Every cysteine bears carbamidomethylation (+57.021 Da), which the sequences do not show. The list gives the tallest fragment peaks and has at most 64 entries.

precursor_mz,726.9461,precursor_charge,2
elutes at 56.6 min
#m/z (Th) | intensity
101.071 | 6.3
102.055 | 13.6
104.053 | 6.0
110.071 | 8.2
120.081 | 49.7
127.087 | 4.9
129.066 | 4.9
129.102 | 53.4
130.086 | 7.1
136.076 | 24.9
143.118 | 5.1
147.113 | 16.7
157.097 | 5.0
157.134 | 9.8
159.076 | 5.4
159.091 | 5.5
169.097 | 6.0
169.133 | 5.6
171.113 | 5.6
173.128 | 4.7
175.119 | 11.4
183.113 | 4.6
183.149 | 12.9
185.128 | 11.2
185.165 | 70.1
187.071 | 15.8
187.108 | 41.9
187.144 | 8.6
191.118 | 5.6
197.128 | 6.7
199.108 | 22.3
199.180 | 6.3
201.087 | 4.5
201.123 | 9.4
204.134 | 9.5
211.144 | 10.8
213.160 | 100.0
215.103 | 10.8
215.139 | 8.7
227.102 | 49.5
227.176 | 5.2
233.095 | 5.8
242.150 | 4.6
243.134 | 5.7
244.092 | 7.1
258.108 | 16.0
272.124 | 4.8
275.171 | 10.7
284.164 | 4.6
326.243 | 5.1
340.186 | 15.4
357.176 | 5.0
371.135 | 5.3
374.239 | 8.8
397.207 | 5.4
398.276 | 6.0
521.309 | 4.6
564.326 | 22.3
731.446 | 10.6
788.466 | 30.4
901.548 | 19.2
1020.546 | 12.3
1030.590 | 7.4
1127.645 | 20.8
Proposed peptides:
1. VILPEIGPLFVAGK | 0.99
Modified residues: none
Calculated mass: 1451.8752 Da
Precursor error: +1.7 ppm
Cleavages seen: 11 of 13
Species: Aliivibrio salmonicida
Precursor neutral mass: 1451.878 Da
Order not shown by the fragments: V1-I2, P8-L9
Annotated peaks:
- 101.071: AG-CO internal
- 102.055: imm. E
- 120.081: imm. F
- 129.066: AG internal
- 129.102: y1-H2O
- 130.086: y1-NH3
- 143.118: IG-CO internal
- 147.113: y1
- 171.113: IG internal
- 183.149: LP-CO internal
- 185.165: a2
- 187.108: y2-NH3
- 199.108: PE-CO internal
- 199.180: IL-CO internal
- 204.134: y2
- 211.144: LP internal
- 213.160: b2
- 215.139: EI-CO internal
- 227.102: PE internal
- 227.176: IL internal
- 243.134: EI internal
- 275.171: y3
- 326.243: b3
- 340.186: LPE internal
- 374.239: y4
- 397.207: PEIG internal
- 521.309: y5
- 564.326: y11++
- 731.446: y7
- 788.466: y8
- 901.548: y9
- 1030.590: y10
- 1127.645: y11

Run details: The material is from Aliivibrio salmonicida LFI1238. Sample details: strain: LFI1238; medium: minimal medium with 1% beta-chitin as sole carbon source; time: mid-exponential phase. Proteolysis was carried out with trypsin. Fragmentation by HCD; spectra measured on Q Exactive.